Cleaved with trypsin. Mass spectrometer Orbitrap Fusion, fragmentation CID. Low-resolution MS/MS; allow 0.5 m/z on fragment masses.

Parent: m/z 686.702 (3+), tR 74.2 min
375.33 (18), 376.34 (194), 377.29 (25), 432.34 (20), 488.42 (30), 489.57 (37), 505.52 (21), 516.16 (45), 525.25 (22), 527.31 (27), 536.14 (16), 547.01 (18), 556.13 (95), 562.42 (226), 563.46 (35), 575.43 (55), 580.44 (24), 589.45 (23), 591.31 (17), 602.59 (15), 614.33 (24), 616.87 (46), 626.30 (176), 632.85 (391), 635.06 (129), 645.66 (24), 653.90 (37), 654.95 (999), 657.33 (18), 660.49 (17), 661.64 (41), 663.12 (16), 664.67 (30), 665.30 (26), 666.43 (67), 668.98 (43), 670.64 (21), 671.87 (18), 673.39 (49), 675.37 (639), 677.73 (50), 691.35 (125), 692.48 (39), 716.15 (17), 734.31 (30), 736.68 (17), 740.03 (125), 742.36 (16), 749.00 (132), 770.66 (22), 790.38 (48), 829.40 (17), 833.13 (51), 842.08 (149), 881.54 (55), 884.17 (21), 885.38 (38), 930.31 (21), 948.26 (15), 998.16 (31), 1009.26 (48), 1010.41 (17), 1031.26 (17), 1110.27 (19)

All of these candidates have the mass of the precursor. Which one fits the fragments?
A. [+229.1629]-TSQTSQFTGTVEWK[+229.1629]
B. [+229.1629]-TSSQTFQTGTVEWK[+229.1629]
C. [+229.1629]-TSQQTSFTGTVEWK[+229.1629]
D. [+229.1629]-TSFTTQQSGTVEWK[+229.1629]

Option: B; peptide: [+229.1629]-TSSQTFQTGTVEWK[+229.1629]. Count the b and y ions that match: 10 for A, 14 for B, 9 for C and 7 for D.

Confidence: high
Peak assignments: 376.34 is y1; 377.29 is y1 isotope; 525.25 is y7++; 556.13 is b8++; 562.42 is y2; 563.46 is y2 isotope; 589.45 is y8++; 626.30 is b10-H2O++ or b10-NH3++; 635.06 is b10++; 673.39 is y3-H2O; 675.37 is b11-H2O++; 691.35 is y3; 692.48 is y3 isotope; 734.31 is b5; 740.03 is b12-H2O++; 749.00 is b12++; 790.38 is y4; 842.08 is b13++; 881.54 is b6